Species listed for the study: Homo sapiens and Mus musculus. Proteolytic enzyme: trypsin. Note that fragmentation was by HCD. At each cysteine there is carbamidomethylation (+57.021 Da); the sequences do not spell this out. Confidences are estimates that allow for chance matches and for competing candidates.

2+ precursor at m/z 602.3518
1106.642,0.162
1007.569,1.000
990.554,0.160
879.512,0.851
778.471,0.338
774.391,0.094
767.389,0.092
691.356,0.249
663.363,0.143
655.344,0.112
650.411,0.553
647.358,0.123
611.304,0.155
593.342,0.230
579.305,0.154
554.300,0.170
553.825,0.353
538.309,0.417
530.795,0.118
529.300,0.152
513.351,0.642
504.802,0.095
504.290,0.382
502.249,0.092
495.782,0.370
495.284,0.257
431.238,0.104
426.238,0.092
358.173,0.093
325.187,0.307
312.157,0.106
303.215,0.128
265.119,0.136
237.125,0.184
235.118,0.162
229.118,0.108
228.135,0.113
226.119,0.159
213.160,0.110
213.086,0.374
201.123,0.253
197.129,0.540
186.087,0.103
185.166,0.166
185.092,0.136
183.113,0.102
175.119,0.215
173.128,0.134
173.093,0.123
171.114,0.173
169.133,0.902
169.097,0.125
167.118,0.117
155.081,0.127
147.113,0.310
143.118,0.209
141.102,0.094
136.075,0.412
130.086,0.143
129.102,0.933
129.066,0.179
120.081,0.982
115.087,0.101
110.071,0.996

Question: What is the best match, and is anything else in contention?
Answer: PVQTQHPIRK
Est. probability: 0.99

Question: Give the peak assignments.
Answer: y1 at 147.11; y2 at 303.22; y4 at 513.35; y5 at 650.41; y6 at 778.47; y7 at 879.51; y8 at 1007.57; y8^2 at 504.29; y9 at 1106.64; y9^2 at 553.83; b2 at 197.13; b3 at 325.19; b4 at 426.24; b5 at 554.30; b6 at 691.36; b9^2 at 529.30; y1-H2O at 129.10; y1-NH3 at 130.09; y8-NH3 at 990.55; y8-H2O^2 at 495.28; y8-NH3^2 at 495.78; a2 at 169.13; parent-H2O^2 at 593.34; internal-VQ at 228.14; internal-HP at 235.12; internal-QTQ at 358.17; H immonium at 110.07